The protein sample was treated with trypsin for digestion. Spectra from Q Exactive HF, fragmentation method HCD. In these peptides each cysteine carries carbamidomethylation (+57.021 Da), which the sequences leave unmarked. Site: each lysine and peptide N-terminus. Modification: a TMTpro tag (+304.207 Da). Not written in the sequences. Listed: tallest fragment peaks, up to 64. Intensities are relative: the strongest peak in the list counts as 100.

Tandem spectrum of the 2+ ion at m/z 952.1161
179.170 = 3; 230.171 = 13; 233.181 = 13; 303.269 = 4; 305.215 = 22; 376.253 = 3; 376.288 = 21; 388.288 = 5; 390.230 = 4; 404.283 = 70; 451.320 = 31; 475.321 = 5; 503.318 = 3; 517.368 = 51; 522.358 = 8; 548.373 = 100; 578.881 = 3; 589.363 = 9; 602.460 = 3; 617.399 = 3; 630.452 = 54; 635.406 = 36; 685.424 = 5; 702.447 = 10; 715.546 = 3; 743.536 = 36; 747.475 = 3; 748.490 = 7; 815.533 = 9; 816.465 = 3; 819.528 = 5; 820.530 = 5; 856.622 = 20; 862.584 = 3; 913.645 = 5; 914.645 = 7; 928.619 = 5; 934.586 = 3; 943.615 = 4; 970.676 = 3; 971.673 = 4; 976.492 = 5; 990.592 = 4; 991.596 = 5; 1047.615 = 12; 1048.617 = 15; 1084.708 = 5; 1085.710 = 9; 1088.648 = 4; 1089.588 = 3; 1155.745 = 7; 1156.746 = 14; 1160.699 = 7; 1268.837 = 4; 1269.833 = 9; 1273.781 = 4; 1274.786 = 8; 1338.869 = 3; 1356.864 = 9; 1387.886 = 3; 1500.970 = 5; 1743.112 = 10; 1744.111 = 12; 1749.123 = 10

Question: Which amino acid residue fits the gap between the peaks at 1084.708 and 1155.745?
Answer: The step is 71.037; alanine (A) has residue mass 71.037 and matches it.

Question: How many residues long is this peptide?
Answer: It has 13 residues.

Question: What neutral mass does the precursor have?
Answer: Subtract 1.00728 from the m/z and multiply the result by 2: 1902.218 Da.

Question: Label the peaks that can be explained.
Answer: 451.320 is y1+ +K, 548.373 is y2+ +P, 635.406 is y3+ +S, 748.490 is y4+ +L, 819.528 is y5+ +A, 990.592 is y7+ +GN, 1047.615 is y8+ +G, 1160.699 is y9+ +L, 1273.781 is y10+ +L, 404.283 is b1+ +V, 517.368 is b2+ +L, 630.452 is b3+ +I, 743.536 is b4+ +L, 856.622 is b5+ +L, 913.645 is b6+ +G, 1084.708 is b8+ +GN, 1155.745 is b9+ +A, 1268.837 is b10+ +L, 617.399 is y3-H2O+, 685.424 is y11-NH3++, 376.288 is a1+, 602.460 is a3+, 715.546 is a4+, 305.215 is tag ion

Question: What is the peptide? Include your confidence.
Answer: VLILLGGNALSPK
How sure: near certain, 99%
Likely also present: VANLLLCMYAK (2+, m/z 952.55): 475.321 is b2+, 522.358 is y2+, 589.363 is b3+, 702.447 is b4+, 815.533 is b5+, 816.465 is y4+, 928.619 is b6+, 976.492 is y5+, 1088.648 is b7+